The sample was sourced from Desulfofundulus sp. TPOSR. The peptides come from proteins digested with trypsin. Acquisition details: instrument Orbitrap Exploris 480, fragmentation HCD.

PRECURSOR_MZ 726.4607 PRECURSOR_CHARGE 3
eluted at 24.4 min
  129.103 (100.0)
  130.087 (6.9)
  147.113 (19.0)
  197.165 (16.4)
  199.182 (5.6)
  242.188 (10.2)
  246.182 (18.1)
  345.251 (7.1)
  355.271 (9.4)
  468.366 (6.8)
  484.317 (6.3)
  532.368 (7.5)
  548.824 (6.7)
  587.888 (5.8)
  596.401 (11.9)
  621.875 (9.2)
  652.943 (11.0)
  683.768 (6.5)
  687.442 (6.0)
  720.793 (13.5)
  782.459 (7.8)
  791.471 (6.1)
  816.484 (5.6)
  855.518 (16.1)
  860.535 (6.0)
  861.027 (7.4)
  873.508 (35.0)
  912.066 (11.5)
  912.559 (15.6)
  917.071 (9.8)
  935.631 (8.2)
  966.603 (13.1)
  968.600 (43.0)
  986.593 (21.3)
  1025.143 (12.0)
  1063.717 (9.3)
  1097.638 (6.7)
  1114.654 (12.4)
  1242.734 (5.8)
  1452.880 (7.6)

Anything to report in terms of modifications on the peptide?
No, nothing to report.

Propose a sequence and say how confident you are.
KILLKEPIKQLGEQTLVVK (confidence 99%)

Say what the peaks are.
147.113 -> y1 | 246.182 -> y2 | 345.251 -> y3 | 687.442 -> y6 | 816.484 -> y7 | 873.508 -> y8 | 986.593 -> y9 | 1114.654 -> y10 | 1242.734 -> y11 | 621.875 -> y11²⁺ | 1452.880 -> y13 | 791.471 -> y14²⁺ | 855.518 -> y15²⁺ | 912.066 -> y16²⁺ | 968.600 -> y17²⁺ | 1025.143 -> y18²⁺ | 683.768 -> y18³⁺ | 242.188 -> b2 | 355.271 -> b3 | 935.631 -> b8 | 1063.717 -> b9 | 532.368 -> b9²⁺ | 596.401 -> b10²⁺ | 652.943 -> b11²⁺ | 860.535 -> b15²⁺ | 917.071 -> b16²⁺ | 966.603 -> b17²⁺ | 129.103 -> y1-H2O | 130.087 -> y1-NH3 | 1097.638 -> y10-NH3 | 548.824 -> y10-H2O²⁺ | 782.459 -> y14-H2O²⁺ | 587.888 -> b10-NH3²⁺ | 720.793 -> p-NH3³⁺ | 484.317 -> LLKE internal